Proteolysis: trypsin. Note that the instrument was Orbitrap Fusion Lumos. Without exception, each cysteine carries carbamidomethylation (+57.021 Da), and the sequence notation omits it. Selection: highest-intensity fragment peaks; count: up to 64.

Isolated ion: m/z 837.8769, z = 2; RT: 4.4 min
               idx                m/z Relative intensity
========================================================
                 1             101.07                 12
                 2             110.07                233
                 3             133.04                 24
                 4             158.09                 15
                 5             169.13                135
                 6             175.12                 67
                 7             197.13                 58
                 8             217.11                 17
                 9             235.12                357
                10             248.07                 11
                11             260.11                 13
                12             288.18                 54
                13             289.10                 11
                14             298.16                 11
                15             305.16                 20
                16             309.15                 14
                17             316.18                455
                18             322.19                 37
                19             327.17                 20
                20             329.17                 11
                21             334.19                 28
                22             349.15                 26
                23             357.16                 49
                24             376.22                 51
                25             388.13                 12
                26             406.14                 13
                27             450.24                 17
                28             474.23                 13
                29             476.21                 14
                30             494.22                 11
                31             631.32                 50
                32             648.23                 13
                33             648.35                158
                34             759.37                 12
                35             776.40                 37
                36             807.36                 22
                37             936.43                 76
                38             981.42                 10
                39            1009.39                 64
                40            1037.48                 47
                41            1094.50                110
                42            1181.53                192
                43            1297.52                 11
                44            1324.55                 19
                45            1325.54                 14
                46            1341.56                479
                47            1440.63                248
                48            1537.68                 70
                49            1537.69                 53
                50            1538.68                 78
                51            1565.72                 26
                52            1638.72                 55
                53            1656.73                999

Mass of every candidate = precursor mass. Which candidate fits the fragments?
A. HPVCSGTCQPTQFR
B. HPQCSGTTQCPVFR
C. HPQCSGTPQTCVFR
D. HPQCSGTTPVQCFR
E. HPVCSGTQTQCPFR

Final answer: A, HPVCSGTCQPTQFR. b and y ions with a match: 15 for A, 5 for B, 5 for C, 5 for D and 12 for E.

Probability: 0.99
Matched peaks: 101.07 -> imm(Q) | 110.07 -> imm(H) | 133.04 -> imm(C(cam)) | 158.09 -> y1-17 | 169.13 -> internal PV-28 | 175.12 -> y1 | 197.13 -> internal PV | 217.11 -> b2-18 | 235.12 -> b2 | 248.07 -> internal CS | 260.11 -> internal VC | 289.10 -> internal CQ | 305.16 -> y2-17 | 309.15 -> internal QPT-18 | 316.18 -> b3-18 | 322.19 -> y2 | 327.17 -> internal QPT | 334.19 -> b3 | 357.16 -> internal PVC | 406.14 -> internal CSGT | 450.24 -> y3 | 474.23 -> internal PTQF | 476.21 -> b4-18 | 494.22 -> b4 | 631.32 -> y5-17 | 648.35 -> y5 | 759.37 -> y6-17 | 776.40 -> y6 | 936.43 -> y7 | 1009.39 -> b9-18 | 1037.48 -> y8 | 1094.50 -> y9 | 1181.53 -> y10 | 1324.55 -> y11-17 | 1341.56 -> y11 | 1440.63 -> y12 | 1537.69 -> y13